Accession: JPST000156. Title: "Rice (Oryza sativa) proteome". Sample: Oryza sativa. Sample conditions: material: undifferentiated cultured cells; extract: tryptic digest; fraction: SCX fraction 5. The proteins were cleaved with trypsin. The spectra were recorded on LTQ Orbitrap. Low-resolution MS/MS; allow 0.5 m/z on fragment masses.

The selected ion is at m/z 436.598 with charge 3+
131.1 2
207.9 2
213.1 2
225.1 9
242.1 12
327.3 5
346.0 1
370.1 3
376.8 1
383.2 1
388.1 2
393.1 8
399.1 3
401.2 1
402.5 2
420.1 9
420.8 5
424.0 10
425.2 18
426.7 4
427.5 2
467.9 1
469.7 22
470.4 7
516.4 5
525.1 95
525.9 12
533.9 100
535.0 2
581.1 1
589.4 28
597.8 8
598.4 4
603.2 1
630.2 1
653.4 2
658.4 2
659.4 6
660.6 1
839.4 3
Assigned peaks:
y6	516.4
y7 +H	653.4
y7^2	327.3
y9 +SV	839.4
y9^2	420.1
y10^2 +V	469.7
y11^2 +Q	533.9
y12^2 +Q	597.8
b2 +LQ	242.1
b3 +Q	370.1
b8^2	425.2
b2-NH3	225.1
y11-H2O^2 or y11-NH3^2	525.1
What it could be:
1) LQQVSVHGLAAGK (99%)
PTMs: none
Molecular formula: C57H98N18O17
Theoretical neutral mass: 1306.7357 Da
Bonds covered: 7 of 12
Precursor neutral mass: 1306.772 Da
Order not fixed by the main ion series: S5-V6, L9-K13